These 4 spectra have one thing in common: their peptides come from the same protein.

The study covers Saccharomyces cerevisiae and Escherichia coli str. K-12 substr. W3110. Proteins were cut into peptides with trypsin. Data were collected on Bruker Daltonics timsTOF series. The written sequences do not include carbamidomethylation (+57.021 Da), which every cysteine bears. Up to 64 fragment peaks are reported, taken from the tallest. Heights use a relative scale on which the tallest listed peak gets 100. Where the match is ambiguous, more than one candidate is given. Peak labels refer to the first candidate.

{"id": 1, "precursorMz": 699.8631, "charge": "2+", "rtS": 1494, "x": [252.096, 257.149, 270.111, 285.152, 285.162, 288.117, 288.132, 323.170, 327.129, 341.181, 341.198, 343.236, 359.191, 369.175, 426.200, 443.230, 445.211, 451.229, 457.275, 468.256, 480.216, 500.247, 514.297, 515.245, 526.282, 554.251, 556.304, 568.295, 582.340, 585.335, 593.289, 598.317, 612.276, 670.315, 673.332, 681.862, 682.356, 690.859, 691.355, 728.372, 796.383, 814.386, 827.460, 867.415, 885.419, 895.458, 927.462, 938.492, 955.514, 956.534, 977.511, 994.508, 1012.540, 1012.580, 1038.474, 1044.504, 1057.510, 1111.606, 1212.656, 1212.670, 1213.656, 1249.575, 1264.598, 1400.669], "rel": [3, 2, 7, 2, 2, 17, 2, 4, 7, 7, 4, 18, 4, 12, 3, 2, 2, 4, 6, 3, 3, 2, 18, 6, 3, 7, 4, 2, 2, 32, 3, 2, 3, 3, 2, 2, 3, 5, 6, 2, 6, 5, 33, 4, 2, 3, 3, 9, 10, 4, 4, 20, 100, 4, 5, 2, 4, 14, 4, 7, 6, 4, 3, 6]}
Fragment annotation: [(270.111, "b3-H2O"), (288.117, "b3"), (341.198, "y7-NH3^2+"), (343.236, "y3"), (369.175, "b4-H2O"), (426.200, "b5-H2O"), (457.275, "y4"), (514.297, "y5"), (554.251, "b6-H2O"), (556.304, "y11^2+"), (585.335, "y6"), (598.317, "y12-NH3^2+"), (690.859, "prec-H2O^2+"), (691.355, "prec-NH3^2+"), (796.383, "b8-H2O"), (814.386, "b8"), (827.460, "y8"), (867.415, "b9-H2O"), (885.419, "b9"), (938.492, "y9-NH3"), (955.514, "y9"), (1012.540, "y10"), (1038.474, "b11-H2O"), (1111.606, "y11"), (1212.656, "y12"), (1213.656, "y12 13C"), (1264.598, "b13-NH3")]
Sequence: GETVGQELAGNPKV (prob. 99%)

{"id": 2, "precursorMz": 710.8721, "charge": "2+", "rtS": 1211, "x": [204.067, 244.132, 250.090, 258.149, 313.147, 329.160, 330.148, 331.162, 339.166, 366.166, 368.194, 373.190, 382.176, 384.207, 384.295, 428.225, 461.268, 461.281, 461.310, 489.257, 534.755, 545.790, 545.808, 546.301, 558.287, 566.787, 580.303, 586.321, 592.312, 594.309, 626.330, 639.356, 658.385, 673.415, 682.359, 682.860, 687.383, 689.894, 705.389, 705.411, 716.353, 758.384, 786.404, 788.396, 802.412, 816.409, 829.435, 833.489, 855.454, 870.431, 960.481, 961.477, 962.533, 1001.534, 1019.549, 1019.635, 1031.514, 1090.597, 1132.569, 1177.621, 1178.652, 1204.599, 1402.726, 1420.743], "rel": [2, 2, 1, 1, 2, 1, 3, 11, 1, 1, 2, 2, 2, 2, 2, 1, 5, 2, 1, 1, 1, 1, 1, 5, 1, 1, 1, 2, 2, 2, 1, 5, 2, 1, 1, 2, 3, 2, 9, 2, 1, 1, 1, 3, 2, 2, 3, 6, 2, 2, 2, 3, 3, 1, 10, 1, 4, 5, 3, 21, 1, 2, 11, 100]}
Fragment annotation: [(244.132, "b3"), (313.147, "b4-H2O"), (331.162, "b4"), (461.268, "y5"), (545.808, "y11^2+"), (566.787, "b12^2+"), (580.303, "y12-H2O^2+"), (592.312, "y6"), (682.359, "y14^2+"), (682.860, "y14^2+ 13C"), (687.383, "y7-H2O"), (705.389, "y7"), (716.353, "b8"), (829.435, "b9"), (833.489, "y8"), (960.481, "b10"), (962.533, "y9"), (1001.534, "y10-H2O"), (1019.549, "y10"), (1031.514, "b11"), (1090.597, "y11"), (1132.569, "b12"), (1177.621, "y12"), (1420.743, "prec")]
Sequence: GSVSAGEKIMATAAK (prob. 99%)

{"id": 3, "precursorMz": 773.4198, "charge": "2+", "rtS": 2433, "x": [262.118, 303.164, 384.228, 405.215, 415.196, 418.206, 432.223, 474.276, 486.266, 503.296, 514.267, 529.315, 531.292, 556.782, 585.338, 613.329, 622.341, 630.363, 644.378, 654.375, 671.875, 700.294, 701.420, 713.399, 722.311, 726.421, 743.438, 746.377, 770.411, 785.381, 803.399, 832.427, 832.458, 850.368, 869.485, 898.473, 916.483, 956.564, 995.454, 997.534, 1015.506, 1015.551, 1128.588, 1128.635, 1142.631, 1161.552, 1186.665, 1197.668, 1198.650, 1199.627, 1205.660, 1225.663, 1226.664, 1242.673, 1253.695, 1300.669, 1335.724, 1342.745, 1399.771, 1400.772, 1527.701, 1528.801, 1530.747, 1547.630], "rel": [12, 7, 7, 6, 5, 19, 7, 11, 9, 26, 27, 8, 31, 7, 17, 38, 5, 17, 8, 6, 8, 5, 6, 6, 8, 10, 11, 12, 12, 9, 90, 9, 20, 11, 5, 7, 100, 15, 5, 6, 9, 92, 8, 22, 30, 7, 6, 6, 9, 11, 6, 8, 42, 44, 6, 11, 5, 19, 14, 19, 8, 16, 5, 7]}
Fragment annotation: [(262.118, "int(FN)"), (303.164, "y3"), (418.206, "b4"), (503.296, "a5"), (514.267, "b5-NH3"), (531.292, "b5"), (613.329, "b6-NH3"), (622.341, "b12^2+"), (630.363, "b6"), (671.875, "b13^2+"), (726.421, "b7-NH3"), (743.438, "b7"), (746.377, "y7"), (785.381, "y8-H2O"), (803.399, "y8"), (898.473, "y9-H2O"), (916.483, "y9"), (956.564, "b9"), (997.534, "y10-H2O"), (1015.551, "y10"), (1128.635, "y11"), (1142.631, "b11"), (1225.663, "b12-H2O"), (1226.664, "b12-NH3"), (1242.673, "y12"), (1342.745, "b13"), (1399.771, "b14"), (1400.772, "b14 13C")]
Sequence: GVFNLVLGRGETVGQ (prob. 99%)

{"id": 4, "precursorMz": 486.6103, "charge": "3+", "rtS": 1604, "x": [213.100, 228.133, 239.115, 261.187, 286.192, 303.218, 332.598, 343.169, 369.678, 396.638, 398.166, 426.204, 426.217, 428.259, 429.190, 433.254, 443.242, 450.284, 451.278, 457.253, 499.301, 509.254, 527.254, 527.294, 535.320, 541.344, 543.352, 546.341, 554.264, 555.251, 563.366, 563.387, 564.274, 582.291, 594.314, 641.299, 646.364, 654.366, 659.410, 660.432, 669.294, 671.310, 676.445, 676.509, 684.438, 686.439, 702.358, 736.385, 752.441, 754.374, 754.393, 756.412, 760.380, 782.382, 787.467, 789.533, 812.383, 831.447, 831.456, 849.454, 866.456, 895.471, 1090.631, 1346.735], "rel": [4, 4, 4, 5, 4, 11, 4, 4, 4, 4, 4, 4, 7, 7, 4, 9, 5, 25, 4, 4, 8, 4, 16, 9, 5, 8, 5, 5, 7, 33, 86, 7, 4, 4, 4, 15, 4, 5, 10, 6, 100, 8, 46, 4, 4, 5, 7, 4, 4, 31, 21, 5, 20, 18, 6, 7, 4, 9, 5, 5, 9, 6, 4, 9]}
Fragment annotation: [(228.133, "int(NI)"), (286.192, "y2-NH3"), (303.218, "y2"), (398.166, "int(PGEN)"), (426.204, "b4"), (433.254, "y3-NH3"), (450.284, "y3"), (527.254, "a5"), (546.341, "y4-NH3"), (555.251, "b5"), (563.366, "y4"), (641.299, "a6"), (669.294, "b6"), (676.445, "y5"), (782.382, "b7"), (789.533, "y6"), (895.471, "b8")]
Sequence: DRPGENILLFKR (prob. 99%)

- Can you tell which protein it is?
  Lactaldehyde dehydrogenase (aldA, P25553, Escherichia coli).

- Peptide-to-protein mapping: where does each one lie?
  DRPGENILLFKR (130-141), GVFNLVLGRGETVGQ (200-214), GETVGQELAGNPKV (209-222), GSVSAGEKIMATAAK (229-243).

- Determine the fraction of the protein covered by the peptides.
  50 of 479 residues; coverage 10%.